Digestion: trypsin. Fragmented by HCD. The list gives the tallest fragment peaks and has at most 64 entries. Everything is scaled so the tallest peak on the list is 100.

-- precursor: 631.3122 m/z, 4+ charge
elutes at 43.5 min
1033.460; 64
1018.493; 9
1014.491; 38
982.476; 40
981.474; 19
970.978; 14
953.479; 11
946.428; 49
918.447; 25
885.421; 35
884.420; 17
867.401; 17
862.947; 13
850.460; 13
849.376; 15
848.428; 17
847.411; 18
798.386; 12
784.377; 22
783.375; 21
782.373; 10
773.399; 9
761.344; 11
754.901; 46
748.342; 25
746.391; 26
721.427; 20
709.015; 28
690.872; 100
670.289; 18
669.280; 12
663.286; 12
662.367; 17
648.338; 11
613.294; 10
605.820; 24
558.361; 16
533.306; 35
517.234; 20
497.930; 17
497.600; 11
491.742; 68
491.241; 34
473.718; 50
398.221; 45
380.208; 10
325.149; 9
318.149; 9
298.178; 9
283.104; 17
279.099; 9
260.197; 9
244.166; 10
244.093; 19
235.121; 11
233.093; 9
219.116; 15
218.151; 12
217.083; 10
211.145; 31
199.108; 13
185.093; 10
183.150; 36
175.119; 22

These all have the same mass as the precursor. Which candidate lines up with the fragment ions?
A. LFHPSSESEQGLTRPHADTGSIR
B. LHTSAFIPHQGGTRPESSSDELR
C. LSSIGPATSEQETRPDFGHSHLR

A, i.e. LFHPSSESEQGLTRPHADTGSIR. Tally of matched b and y ions: 16 for A, 2 for B and 2 for C.

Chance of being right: 99%
Assignments:
175.119	y1
533.306	y5
648.338	y6
953.479	y9
605.820	y11^2
662.367	y12^2
690.872	y13^2
754.901	y14^2
862.947	y16^2
970.978	y18^2
1014.491	y19^2
709.015	y20^3
398.221	b3
798.386	b7
885.421	b8
783.375	b22^3
746.391	y14-17^2
918.447	y17-18^2
380.208	b3-18
867.401	b8-18